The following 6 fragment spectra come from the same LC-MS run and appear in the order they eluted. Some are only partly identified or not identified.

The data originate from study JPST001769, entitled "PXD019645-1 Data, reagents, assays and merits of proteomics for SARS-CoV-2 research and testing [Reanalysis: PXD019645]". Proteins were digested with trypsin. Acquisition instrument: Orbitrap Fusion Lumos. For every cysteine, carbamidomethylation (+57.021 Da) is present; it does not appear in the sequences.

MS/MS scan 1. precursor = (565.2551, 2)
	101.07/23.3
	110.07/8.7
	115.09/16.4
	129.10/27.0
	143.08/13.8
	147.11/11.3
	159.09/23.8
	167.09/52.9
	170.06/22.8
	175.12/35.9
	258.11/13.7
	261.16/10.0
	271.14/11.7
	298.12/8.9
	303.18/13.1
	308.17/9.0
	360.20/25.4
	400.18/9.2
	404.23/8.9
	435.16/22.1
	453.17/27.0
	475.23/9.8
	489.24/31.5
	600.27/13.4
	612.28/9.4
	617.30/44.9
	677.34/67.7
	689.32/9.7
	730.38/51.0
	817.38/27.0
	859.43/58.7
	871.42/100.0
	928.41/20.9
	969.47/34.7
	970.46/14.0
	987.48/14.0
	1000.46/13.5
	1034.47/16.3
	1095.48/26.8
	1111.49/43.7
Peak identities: none made
Peptide call: no peptide assigned

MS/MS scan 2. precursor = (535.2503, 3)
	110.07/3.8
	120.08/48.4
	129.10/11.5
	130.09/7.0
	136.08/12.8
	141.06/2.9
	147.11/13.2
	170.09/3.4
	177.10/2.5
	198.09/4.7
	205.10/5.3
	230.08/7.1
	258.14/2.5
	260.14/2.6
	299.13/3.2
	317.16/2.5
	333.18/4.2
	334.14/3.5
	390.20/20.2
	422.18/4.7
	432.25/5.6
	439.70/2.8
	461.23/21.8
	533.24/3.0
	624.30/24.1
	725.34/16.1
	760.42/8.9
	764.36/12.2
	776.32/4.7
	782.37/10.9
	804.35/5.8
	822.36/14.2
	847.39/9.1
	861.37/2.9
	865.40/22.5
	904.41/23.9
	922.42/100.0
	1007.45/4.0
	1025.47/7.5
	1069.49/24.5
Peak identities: none made
Peptide call: unknown

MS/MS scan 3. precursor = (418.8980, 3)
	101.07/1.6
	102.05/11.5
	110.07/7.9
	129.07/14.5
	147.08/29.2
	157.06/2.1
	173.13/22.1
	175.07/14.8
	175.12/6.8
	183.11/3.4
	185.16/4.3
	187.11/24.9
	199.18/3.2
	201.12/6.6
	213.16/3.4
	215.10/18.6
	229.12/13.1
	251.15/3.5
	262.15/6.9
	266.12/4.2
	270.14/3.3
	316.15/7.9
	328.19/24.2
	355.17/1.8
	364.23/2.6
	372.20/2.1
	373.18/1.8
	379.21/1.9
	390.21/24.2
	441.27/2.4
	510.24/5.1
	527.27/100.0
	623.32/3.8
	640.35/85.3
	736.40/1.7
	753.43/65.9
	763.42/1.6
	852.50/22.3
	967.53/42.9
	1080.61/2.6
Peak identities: none made
Peptide call: no reliable match

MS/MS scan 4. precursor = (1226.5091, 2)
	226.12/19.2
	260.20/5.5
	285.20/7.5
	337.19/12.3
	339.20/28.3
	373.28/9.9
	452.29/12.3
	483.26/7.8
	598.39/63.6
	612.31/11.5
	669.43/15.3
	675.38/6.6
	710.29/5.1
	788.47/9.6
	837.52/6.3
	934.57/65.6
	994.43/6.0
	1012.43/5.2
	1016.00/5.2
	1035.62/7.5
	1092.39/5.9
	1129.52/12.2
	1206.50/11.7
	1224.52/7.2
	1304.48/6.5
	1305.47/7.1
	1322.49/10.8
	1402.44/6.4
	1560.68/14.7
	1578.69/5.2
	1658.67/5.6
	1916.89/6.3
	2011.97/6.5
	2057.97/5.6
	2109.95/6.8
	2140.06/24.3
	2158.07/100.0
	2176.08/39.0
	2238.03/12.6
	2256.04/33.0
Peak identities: none made
Peptide call: unknown

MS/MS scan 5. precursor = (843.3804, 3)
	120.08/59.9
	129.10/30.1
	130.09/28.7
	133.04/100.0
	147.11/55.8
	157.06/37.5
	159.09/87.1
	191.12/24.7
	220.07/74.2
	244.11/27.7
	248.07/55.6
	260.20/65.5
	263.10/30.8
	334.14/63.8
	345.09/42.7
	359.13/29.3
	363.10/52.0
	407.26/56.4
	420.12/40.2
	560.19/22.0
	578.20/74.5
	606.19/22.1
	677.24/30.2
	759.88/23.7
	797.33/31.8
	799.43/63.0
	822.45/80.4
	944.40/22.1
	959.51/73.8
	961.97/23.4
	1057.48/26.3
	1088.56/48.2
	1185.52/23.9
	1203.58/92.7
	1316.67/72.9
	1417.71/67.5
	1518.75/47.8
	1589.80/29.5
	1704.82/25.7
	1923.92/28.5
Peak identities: none made
Peptide call: not identified

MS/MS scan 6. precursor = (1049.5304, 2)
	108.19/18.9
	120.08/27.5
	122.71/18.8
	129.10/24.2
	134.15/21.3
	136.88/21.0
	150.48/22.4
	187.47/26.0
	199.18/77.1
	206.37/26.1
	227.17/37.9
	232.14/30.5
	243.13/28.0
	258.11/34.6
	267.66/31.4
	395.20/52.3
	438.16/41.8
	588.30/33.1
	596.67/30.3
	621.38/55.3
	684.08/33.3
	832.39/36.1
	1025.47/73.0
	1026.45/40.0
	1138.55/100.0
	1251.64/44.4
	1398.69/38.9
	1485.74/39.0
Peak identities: none made
Peptide call: no reliable match